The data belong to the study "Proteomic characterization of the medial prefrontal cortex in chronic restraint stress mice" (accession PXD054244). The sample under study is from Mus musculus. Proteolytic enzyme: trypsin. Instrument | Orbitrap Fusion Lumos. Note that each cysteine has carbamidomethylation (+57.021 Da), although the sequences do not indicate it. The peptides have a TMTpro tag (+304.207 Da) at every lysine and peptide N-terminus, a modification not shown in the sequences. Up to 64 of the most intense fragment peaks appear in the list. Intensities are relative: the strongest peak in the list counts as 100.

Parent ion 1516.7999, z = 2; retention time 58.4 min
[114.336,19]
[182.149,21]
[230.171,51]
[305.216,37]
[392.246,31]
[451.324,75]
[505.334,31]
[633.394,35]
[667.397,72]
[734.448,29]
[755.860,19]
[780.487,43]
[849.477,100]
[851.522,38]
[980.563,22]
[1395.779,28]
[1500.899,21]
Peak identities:
- 849.477: b5
- 451.324: y1
- 667.397: y3
- 780.487: y4
- 851.522: y5
- 305.216: intact tag
- 633.394: b3
- 392.246: b1
- 505.334: b2
- 734.448: b4
- 980.563: y6
Match: SLQTDSSNTDTALATLEEALSEK [fairly high]
Mods: only the fixed ones | Chemical formula: C115[13C]14H216N28[15N]4O50 | Calculated mass: 3031.5694 Da | Precursor error: +5.2 ppm | Explained intensity: 76% | Protein match: ERC protein 2 (Erc2, Q6PH08) | Protein's organism: Mus musculus | Order taken from the database: S6-E17, S21-E22